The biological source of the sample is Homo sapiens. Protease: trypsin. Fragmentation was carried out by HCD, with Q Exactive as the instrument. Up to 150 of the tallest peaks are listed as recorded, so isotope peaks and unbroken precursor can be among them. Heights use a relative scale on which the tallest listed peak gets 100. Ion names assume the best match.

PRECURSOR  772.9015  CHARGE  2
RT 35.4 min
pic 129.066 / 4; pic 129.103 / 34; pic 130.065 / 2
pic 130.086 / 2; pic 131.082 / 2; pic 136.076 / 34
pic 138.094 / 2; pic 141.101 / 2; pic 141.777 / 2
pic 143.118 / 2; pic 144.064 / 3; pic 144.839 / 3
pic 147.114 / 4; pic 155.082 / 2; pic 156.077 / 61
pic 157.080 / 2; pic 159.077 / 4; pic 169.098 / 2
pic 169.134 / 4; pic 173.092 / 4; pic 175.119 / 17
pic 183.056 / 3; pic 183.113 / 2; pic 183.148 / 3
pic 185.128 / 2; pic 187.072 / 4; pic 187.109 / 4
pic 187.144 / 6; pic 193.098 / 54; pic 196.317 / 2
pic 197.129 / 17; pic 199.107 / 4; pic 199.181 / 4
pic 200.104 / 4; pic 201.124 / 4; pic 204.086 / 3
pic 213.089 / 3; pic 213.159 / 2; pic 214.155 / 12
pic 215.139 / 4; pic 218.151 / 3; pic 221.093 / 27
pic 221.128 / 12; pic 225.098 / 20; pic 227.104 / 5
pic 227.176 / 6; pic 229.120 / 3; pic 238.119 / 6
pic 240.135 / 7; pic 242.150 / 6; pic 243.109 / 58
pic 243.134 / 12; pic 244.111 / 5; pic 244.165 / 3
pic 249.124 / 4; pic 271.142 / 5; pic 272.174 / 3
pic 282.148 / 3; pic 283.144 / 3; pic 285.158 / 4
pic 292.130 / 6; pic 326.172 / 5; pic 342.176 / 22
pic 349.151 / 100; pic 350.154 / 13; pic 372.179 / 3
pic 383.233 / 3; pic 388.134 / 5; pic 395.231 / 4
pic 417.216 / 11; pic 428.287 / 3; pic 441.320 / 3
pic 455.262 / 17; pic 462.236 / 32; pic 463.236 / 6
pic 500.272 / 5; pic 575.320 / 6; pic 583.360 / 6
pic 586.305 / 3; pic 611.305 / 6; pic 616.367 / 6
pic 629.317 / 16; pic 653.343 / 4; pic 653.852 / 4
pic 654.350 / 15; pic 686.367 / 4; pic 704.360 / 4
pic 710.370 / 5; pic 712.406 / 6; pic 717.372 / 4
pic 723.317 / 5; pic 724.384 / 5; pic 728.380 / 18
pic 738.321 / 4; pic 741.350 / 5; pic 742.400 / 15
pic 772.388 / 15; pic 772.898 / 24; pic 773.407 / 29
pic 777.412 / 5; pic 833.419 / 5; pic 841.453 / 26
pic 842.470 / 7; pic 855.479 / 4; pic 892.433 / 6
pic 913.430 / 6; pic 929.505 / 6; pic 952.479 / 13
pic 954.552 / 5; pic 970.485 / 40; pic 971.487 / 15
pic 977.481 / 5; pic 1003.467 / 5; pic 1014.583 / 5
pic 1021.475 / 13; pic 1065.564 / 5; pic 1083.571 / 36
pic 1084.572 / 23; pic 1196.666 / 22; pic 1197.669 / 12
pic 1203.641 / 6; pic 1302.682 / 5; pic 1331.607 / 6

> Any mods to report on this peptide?
No, none to report.

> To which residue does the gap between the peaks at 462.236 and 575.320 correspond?
They sit 113.084 apart, and that matches leucine or isoleucine (L/I) (residue mass 113.084).

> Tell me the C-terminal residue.
H, histidine.

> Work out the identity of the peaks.
156.08 y1, 243.11 y2, 342.18 y3, 455.26 y4, 583.36 y5, 712.41 y6, 841.45 y7, 970.49 y8, 1083.57 y9, 1196.67 y10, 221.09 b2, 349.15 b3, 462.24 b4, 575.32 b5, 704.36 b6, 833.42 b7, 1203.64 b10, 1302.68 b11, 225.10 y2-H2O, 952.48 y8-H2O, 1065.56 y9-H2O, 653.85 y11-H2O^2, 654.35 y11-NH3^2, 686.37 b12-H2O^2, 193.10 a2, 772.90 precursor^2, 169.10 int(VS-H2O), 187.11 int(VS), 199.18 int(LL-CO), 213.16 int(IV), 214.16 int(QL-CO), 215.14 int(LE-CO), 227.18 int(LL), 242.15 int(QL), 243.13 int(LE), 292.13 int(YQ), 372.18 int(LEE), 388.13 int(EEE), 428.29 int(KIVS), 500.27 int(EEKI), 136.08 imm(Y), 157.08 y1 isotope, 244.11 y2 isotope, 350.15 b3 isotope, 463.24 b4 isotope, 971.49 y8 isotope, 1084.57 y9 isotope, 1197.67 y10 isotope

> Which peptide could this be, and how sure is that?
GYQLLEEEKIVSH
Certainty: 0.99

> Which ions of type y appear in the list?
y1, y2, y3, y4, y5, y6, y7, y8, y9 and y10.

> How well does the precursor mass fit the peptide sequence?
A theoretical m/z of 772.9014 puts the error at +0.1 ppm.

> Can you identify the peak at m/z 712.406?
m/z 712.406 = y6; the last 6 residues (EKIVSH), charge 1+.

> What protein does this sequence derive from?
Gap junction alpha-8 protein (GJA8, P48165), residues 265 to 277.